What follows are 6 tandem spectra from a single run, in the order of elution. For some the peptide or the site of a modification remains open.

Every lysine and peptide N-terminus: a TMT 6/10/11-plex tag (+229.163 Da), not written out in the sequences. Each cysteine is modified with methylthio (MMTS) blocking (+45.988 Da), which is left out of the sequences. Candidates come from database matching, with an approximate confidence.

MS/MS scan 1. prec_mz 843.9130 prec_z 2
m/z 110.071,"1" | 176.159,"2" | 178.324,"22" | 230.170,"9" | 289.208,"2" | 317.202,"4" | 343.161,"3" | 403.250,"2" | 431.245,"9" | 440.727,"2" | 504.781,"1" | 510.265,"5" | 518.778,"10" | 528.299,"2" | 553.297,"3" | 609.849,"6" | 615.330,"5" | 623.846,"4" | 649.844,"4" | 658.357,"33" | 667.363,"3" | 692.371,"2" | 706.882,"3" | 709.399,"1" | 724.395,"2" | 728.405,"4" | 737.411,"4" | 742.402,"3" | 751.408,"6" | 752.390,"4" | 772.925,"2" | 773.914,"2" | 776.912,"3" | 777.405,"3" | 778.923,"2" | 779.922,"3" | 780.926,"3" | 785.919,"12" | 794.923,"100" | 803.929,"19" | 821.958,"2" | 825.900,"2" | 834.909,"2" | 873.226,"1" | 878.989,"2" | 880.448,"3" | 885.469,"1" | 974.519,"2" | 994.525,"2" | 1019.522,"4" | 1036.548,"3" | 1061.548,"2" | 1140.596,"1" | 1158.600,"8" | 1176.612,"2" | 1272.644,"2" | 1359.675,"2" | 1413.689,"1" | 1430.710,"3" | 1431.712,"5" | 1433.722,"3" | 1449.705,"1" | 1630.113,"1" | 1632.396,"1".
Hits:
#1 SNPSHQRPLS[Phospho]PAS, probability 0.99
Formula: C65[13C]4H113N21[15N]O25P
Calculated mass: 1685.8089 Da
Explained intensity: 64%
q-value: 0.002
Cleavage: one end was not made by the enzyme
Peak annotations: immonium H = 110.071 | cleaved tag = 230.170 | a1 = 289.208 | b1 = 317.202 | y4-H3PO4 = 343.161 | a2 = 403.250 | b2 = 431.245 | b6²⁺ = 440.727 | b7-NH3²⁺ = 510.265 | b7²⁺ = 518.778 | b3 = 528.299 | y6-H3PO4 = 553.297 | b4 = 615.330 | b9²⁺ = 623.846 | b10-H3PO4²⁺ = 658.357 | b11-H3PO4²⁺ = 706.882 | y7-H3PO4 = 709.399 | a5 = 724.395 | b12-H3PO4²⁺ = 742.402 | b5 = 752.390 | precursor-H3PO4²⁺ = 794.923 | precursor-H2O²⁺ = 834.909 | b6 = 880.448 | y9-H3PO4 = 974.519 | b7-NH3 = 1019.522 | b7 = 1036.548 | y10-H3PO4 = 1061.548 | y11-H3PO4 = 1158.600 | y12-H3PO4 = 1272.644 | b10 = 1413.689

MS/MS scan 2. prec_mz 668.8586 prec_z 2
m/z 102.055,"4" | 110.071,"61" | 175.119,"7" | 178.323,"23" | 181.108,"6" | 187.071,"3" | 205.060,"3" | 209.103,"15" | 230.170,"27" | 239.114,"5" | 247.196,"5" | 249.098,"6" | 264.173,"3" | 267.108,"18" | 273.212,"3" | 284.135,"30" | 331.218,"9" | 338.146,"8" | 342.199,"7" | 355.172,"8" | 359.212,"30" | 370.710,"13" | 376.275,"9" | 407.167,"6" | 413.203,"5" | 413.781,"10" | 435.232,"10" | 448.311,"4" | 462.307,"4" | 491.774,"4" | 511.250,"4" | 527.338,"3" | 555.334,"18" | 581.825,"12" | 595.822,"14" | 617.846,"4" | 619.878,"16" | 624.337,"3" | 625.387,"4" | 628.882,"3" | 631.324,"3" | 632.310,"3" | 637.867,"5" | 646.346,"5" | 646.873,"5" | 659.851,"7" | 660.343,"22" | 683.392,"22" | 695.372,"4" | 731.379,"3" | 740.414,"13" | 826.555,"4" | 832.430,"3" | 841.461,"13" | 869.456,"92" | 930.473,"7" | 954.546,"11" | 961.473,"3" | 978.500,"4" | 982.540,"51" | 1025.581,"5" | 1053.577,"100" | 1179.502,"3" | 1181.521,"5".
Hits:
#1 EPVQGEIAHQ, probability 0.99
Formula: C55[13C]4H94N15[15N]O19
Calculated mass: 1335.6986 Da
Explained intensity: 74%
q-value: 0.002
Cleavage: one end was not made by the enzyme
Peak annotations: immonium E = 102.055 | immonium H = 110.071 | int. AH-CO = 181.108 | int. GE = 187.071 | int. AH = 209.103 | cleaved tag = 230.170 | y2-NH3 = 267.108 | y2 = 284.135 | a1 = 331.218 | y3-NH3 = 338.146 | y3 = 355.172 | b1 = 359.212 | int. PVQGE = 511.250 | a3 = 527.338 | b3 = 555.334 | b9²⁺ = 595.822 | int. PVQGEI = 624.337 | precursor-H2O²⁺ = 659.851 | precursor-NH3²⁺ = 660.343 | b4 = 683.392 | b5 = 740.414 | a6 = 841.461 | b6 = 869.456 | a7 = 954.546 | y9-NH3 = 961.473 | y9 = 978.500 | b7 = 982.540 | a8 = 1025.581 | b8 = 1053.577

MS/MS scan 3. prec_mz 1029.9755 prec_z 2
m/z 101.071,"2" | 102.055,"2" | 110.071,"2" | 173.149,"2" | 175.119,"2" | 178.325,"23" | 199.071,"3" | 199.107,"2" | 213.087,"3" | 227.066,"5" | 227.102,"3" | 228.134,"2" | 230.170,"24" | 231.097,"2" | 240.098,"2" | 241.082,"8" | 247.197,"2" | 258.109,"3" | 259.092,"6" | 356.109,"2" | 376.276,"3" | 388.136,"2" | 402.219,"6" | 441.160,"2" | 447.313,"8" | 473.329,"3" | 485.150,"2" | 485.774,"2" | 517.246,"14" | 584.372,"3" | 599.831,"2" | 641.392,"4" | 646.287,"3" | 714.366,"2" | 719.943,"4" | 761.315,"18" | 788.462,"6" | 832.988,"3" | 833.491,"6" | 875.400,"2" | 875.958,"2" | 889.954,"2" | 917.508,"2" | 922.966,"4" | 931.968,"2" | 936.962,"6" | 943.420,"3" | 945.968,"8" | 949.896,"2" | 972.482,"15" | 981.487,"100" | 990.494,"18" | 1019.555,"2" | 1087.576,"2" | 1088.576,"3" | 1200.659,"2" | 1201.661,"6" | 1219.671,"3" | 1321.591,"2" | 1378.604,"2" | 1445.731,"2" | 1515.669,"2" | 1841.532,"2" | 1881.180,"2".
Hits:
#1 GDDEDIS[Phospho]TEFGHKA, probability 0.75
#2 GDDEDIST[Phospho]EFGHKA, probability 0.20
Peak annotations (top candidate): immonium E = 102.055 | immonium H = 110.071 | cleaved tag = 230.170 | b2 = 402.219 | y2 = 447.313 | b3 = 517.246 | y3 = 584.372 | y4 = 641.392 | b4 = 646.287 | b5 = 761.315 | y5 = 788.462 | y6 = 917.508 | b7-H3PO4 = 943.420 | y8-H3PO4 = 1087.576 | y9-H3PO4 = 1200.659

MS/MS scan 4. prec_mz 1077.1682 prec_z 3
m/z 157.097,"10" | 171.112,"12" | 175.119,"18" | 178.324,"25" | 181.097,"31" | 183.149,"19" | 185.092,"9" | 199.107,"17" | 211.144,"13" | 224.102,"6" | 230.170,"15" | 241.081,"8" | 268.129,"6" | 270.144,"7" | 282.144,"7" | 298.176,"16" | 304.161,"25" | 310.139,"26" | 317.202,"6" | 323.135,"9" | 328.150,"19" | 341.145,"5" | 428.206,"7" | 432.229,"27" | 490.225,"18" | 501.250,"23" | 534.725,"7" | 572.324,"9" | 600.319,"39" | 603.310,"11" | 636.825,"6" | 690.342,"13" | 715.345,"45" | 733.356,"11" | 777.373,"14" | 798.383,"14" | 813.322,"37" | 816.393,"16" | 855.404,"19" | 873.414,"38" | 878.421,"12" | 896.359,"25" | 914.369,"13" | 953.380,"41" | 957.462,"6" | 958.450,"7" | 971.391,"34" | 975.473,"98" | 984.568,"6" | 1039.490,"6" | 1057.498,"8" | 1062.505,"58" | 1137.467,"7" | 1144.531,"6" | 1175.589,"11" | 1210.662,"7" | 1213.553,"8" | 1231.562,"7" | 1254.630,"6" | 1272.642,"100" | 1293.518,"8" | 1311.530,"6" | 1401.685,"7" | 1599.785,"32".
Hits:
#1 SN[Deamidated]S[Phospho]VDTGPSSSLSTPTEPLSPTSSLGEER, probability 0.90
Formula: C127[13C]4H215N33[15N]O58P
Calculated mass: 3228.4762 Da
Explained intensity: 85%
Peak annotations: int. PS-CO = 157.097 | int. LG = 171.112 | y1 = 175.119 | int. TP-H2O = 181.097 | int. PL-CO = 183.149 | int. PS = 185.092 | int. TP = 199.107 | int. PL = 211.144 | cleaved tag = 230.170 | int. PLS = 298.176 | y2 = 304.161 | int. PTE-H2O = 310.139 | b1 = 317.202 | int. PTE = 328.150 | b2 = 432.229 | y4 = 490.225 | b3-H3PO4 = 501.250 | b4-H3PO4 = 600.319 | y5 = 603.310 | y12²⁺ = 636.825 | y6 = 690.342 | b5-H3PO4 = 715.345 | y7 = 777.373 | b5 = 813.322 | b6-H3PO4 = 816.393 | b7-H3PO4 = 873.414 | y8 = 878.421 | b6-H2O = 896.359 | b6 = 914.369 | b7-H2O = 953.380 | y9-H2O = 957.462 | y9-NH3 = 958.450 | b7 = 971.391 | y9 = 975.473 | b9-H3PO4 = 1057.498 | y10 = 1062.505 | b9-H2O = 1137.467 | b10-H3PO4 = 1144.531 | y11 = 1175.589 | b11-H3PO4 = 1231.562 | y12-H2O = 1254.630 | y12 = 1272.642 | b11-H2O = 1311.530 | y13 = 1401.685 | y15 = 1599.785

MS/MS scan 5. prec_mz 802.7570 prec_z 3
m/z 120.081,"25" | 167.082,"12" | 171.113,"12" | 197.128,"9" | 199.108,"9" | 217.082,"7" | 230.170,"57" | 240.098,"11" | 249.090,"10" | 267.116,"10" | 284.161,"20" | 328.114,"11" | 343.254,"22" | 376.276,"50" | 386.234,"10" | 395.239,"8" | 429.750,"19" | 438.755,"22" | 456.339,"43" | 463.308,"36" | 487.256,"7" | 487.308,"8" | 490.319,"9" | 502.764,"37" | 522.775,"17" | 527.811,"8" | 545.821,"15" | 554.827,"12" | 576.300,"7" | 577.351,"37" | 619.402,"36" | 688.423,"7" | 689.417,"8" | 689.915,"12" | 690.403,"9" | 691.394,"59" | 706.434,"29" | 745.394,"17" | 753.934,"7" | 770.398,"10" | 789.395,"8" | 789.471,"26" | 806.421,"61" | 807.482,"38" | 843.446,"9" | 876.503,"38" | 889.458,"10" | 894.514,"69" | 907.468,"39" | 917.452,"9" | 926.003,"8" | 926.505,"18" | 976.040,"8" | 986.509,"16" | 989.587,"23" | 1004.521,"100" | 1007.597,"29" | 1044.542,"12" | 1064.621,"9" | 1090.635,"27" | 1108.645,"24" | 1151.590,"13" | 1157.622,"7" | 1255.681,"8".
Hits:
#1 LIYSTSLTM[Oxidation]FPTN[Deamidated]NNSK, probability 0.95
Formula: C101[13C]8H174N22[15N]2O34S
Calculated mass: 2405.2554 Da
Explained intensity: 74%
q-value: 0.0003
Peak annotations: immonium F = 120.081 | int. PT-CO = 171.113 | int. PT = 199.108 | int. TN[Deamidated] = 217.082 | cleaved tag = 230.170 | int. TM[Oxidation] = 249.090 | b1 = 343.254 | y1 = 376.276 | b2 = 456.339 | y2 = 463.308 | y7²⁺ = 502.764 | y8²⁺ = 576.300 | y3 = 577.351 | b3 = 619.402 | b4-H2O = 688.423 | y4 = 691.394 | b4 = 706.434 | y5-NH3 = 789.395 | b5-H2O = 789.471 | y5 = 806.421 | b5 = 807.482 | b6-H2O = 876.503 | y6-H2O = 889.458 | b6 = 894.514 | y6 = 907.468 | y7-H2O = 986.509 | b7-H2O = 989.587 | y7 = 1004.521 | b7 = 1007.597 | b8-H2O = 1090.635 | b8 = 1108.645 | y8 = 1151.590 | b9 = 1255.681

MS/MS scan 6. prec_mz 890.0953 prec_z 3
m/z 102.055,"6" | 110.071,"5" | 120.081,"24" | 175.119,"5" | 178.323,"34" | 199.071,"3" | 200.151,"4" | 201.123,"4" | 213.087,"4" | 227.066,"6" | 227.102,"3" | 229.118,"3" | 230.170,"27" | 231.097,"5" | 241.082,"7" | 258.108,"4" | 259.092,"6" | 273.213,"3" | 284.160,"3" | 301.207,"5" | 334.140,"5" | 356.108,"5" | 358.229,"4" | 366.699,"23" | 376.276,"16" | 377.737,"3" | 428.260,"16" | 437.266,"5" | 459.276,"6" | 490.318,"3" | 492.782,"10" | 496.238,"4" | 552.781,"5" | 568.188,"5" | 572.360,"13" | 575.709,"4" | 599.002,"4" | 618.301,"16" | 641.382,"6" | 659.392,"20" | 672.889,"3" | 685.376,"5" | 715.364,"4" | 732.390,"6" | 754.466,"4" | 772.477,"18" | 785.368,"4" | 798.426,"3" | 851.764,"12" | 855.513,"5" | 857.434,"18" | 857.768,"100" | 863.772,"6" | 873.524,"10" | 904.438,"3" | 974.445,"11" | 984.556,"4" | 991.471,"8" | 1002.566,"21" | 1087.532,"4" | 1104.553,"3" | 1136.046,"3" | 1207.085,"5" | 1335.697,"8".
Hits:
#1 AGTLSITEFADMLSGN[Deamidated]AGGFRS[Phospho]R, probability 0.90
Formula: C108[13C]4H180N30[15N]O40PS
Calculated mass: 2667.2567 Da
Explained intensity: 46%
Peak annotations: immonium E = 102.055 | immonium F = 120.081 | y1 = 175.119 | cleaved tag = 230.170 | a1 = 273.213 | b1 = 301.207 | int. FAD = 334.140 | b2 = 358.229 | y7-H3PO4²⁺ = 366.699 | b3 = 459.276 | y10-H3PO4²⁺ = 496.238 | y11-H3PO4²⁺ = 552.781 | b4 = 572.360 | y12-H3PO4²⁺ = 618.301 | b5-H2O = 641.382 | b5 = 659.392 | y7-H3PO4 = 732.390 | b6-H2O = 754.466 | b6 = 772.477 | b7-H2O = 855.513 | precursor-H3PO4³⁺ = 857.434 | b7 = 873.524 | y9-H3PO4 = 904.438 | b8-H2O = 984.556 | y10-H3PO4 = 991.471 | b8 = 1002.566 | y11-H3PO4 = 1104.553 | b11 = 1335.697

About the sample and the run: Source organism: Mus musculus. The sample: strain: C57BL/6J; material: quadriceps muscle; extract: TiO2 phosphopeptide enrichment (acetyl-lysine flow-through); sex: male; mixed groups: young, aged, aged + Corylin, pooled reference. Proteins were subjected to digestion with trypsin. Measured on Orbitrap Fusion Lumos.